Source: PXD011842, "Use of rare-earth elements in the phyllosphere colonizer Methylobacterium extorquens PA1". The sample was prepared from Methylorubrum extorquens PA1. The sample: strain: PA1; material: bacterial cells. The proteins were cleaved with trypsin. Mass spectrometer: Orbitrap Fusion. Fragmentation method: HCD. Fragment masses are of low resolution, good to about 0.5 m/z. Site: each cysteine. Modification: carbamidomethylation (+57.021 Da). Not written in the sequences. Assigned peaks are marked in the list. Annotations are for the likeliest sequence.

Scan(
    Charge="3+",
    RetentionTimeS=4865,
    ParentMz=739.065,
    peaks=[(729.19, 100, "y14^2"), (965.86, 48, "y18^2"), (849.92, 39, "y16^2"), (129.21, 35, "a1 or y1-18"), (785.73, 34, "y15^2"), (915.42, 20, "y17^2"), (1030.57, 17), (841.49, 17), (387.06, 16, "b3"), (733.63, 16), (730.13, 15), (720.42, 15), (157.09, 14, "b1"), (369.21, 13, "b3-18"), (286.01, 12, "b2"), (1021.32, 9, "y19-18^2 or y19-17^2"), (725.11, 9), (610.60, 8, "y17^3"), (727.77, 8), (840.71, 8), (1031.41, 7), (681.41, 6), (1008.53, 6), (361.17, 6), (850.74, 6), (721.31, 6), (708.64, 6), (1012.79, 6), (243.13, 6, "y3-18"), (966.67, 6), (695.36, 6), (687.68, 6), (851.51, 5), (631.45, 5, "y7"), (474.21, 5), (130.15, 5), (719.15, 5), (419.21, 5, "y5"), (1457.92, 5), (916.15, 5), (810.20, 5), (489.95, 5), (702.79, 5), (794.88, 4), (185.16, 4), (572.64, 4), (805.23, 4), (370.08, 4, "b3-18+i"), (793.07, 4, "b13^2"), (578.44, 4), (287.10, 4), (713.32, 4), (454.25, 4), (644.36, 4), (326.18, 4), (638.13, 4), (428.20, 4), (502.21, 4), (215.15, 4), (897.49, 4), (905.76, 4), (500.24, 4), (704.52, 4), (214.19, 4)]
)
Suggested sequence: (+43.01)-IETMQIPTDKIRDVIGTGGK (40%); else other (60%)
Precursor neutral mass: 2214.173 Da